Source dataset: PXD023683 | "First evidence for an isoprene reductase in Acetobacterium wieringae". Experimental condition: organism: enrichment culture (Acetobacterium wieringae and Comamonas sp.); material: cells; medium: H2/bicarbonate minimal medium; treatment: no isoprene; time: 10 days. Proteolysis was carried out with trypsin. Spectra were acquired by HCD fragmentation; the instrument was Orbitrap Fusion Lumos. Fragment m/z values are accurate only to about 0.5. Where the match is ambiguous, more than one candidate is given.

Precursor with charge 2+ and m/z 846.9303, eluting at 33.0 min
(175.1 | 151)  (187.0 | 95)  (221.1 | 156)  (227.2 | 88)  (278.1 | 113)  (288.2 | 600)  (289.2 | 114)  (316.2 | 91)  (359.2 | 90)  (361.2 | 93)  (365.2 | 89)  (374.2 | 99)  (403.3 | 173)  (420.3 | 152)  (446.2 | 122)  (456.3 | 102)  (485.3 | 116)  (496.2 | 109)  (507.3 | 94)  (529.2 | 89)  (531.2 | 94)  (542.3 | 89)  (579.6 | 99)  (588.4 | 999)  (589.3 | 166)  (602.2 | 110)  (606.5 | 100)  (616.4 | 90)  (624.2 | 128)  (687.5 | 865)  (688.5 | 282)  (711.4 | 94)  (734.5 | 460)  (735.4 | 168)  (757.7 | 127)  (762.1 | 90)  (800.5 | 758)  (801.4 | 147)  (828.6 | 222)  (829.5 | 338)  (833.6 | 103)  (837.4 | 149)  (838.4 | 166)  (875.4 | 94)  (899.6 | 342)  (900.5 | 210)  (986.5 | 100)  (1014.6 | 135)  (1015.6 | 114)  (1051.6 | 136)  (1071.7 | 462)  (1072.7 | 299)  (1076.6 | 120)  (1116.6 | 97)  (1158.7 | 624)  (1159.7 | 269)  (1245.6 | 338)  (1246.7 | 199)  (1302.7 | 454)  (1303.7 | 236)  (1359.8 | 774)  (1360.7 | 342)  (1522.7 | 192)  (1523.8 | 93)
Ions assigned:
y1: 175.1
y2: 288.2
y3: 403.3
y4: 531.2
y5: 588.4
y6: 687.5
y7: 800.5
y8: 899.6
y9: 1014.6
y10: 1071.7
y11: 1158.7
y12: 1245.6
y13: 1302.7
y14: 1359.8
y15: 1522.7
y15^2: 762.1
b3-H2O: 316.2
b10-H2O: 875.4
a5: 420.3
a6: 507.3
y5+i: 589.3
y6+i: 688.5
y7+i: 801.4
y8+i: 900.5
y10+i: 1072.7
y11+i: 1159.7
y12+i: 1246.7
y13+i: 1303.7
y14+i: 1360.7
y15+i: 1523.8
Interpretation: GIYGGSSGDVIVGQDLR
Reliability: 99%
Formula: C72H117N21O26 | Calculated monoisotopic mass: 1691.8479 Da | Backbone bonds with an ion: 15 of 16 | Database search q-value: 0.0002